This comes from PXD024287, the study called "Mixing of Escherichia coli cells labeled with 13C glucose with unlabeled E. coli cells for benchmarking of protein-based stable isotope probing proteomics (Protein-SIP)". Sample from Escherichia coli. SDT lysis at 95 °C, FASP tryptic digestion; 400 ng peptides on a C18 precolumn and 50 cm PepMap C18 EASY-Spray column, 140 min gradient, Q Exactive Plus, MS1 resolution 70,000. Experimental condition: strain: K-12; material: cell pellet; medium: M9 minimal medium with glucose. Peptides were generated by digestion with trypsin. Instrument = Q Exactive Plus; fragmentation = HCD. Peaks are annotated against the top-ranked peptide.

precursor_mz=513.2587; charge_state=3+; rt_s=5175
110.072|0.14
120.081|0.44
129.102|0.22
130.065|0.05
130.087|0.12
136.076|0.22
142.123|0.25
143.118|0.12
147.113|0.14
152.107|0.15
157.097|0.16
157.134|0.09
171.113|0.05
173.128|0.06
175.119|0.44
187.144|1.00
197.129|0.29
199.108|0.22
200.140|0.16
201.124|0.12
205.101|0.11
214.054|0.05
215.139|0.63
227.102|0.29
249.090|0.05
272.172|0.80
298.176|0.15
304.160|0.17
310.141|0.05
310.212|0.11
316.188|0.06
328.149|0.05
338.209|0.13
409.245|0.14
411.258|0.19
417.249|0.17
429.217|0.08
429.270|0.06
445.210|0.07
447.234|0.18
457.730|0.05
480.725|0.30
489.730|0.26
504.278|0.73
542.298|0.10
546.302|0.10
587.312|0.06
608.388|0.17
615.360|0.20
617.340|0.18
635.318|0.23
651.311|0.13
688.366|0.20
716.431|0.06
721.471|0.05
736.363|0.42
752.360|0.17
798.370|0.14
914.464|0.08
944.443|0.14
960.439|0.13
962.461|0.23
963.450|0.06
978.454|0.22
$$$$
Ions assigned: {"175.119": "y1+ +R", "304.160": "y2+ +E", "417.249": "y3+ +I", "504.278": "y4+ +S", "651.311": "y5+ +M[Oxidation]", "752.360": "y6+ +T", "978.454": "y8+ +PE", "489.730": "y8++", "215.139": "b2+ +LT", "429.270": "b4+ +LT", "587.312": "y5-CH4SO+", "688.366": "y6-CH4SO+", "960.439": "y8-H2O+", "457.730": "y8-CH4SO++", "480.725": "y8-H2O++", "197.129": "b2-H2O+", "310.212": "b3-H2O+", "411.258": "b4-H2O+", "542.298": "b5-H2O+", "187.144": "a2+", "173.128": "internal-SI-CO", "199.108": "internal-PE-CO", "201.124": "internal-SI", "227.102": "internal-PE", "249.090": "internal-TM[Oxidation]", "298.176": "internal-TLT-H2O", "310.141": "internal-PET-H2O", "316.188": "internal-TLT", "328.149": "internal-PET"}
Possible identities:
1. LTLTMPETM[Oxidation]SIER (98%)
PTMs: oxidation on M9
Cleavages seen: 9 of 12
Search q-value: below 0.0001
Protein match: Cysteine synthase A (cysK, P0ABK6)
Taxon: Escherichia coli
Neutral mass: 1536.754 Da
Order taken from the database: L1-T2, L3-T4, P6-E7